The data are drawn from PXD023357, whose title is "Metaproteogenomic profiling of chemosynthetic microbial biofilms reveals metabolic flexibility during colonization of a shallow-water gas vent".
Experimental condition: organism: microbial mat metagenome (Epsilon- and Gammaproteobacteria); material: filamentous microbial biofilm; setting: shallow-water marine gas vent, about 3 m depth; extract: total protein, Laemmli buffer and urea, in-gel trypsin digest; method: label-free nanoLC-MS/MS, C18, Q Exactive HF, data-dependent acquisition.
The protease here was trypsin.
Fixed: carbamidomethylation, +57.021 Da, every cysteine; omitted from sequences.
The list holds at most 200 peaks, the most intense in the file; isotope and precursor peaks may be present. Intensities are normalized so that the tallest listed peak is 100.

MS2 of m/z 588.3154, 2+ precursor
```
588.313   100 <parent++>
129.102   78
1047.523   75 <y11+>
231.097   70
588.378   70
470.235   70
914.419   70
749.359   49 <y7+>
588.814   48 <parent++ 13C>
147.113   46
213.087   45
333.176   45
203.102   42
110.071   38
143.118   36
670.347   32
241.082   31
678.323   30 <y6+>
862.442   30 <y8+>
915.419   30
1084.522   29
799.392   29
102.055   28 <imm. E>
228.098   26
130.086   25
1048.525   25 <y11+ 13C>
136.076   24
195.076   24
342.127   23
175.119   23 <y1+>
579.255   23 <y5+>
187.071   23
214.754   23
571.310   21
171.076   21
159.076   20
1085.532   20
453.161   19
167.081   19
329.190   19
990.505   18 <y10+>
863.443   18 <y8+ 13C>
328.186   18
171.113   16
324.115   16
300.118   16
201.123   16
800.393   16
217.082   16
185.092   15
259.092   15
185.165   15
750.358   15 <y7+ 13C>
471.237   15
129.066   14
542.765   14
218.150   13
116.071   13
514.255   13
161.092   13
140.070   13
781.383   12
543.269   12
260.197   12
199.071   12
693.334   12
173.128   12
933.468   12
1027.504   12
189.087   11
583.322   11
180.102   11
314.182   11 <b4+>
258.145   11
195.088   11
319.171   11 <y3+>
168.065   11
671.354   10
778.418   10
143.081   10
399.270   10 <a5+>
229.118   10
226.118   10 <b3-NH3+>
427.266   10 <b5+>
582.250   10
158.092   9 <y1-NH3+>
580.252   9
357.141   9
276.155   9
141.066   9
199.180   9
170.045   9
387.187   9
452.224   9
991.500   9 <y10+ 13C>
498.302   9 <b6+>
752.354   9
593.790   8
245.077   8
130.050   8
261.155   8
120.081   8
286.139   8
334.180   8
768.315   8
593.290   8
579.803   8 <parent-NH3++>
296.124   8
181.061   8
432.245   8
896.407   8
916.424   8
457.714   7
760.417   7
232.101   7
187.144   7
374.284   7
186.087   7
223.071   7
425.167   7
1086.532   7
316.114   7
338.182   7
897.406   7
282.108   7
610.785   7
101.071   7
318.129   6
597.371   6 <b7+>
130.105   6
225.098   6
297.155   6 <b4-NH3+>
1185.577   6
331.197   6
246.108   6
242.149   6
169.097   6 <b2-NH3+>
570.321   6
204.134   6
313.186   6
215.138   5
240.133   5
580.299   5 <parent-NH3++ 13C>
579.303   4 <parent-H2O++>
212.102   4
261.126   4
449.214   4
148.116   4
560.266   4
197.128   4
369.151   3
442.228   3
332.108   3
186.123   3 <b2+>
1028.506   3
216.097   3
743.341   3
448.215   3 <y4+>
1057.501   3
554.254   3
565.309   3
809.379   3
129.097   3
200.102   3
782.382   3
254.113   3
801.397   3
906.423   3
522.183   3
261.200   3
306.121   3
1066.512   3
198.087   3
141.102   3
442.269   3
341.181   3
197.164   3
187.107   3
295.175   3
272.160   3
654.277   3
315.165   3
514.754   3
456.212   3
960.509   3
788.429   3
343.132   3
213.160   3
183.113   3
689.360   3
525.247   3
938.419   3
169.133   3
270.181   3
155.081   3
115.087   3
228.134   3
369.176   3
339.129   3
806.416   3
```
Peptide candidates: {"KGGALAVMESGR": "99%"}
Chemical formula: C48H86N16O16S
Calculated monoisotopic mass: 1174.6128 Da
Explained intensity: 22%
Bond coverage: 9 of 11
Precursor neutral mass: 1174.616 Da
Cleavage: one end was not made by the enzyme
Order not fixed by the main ion series: G3-A4, S10-G11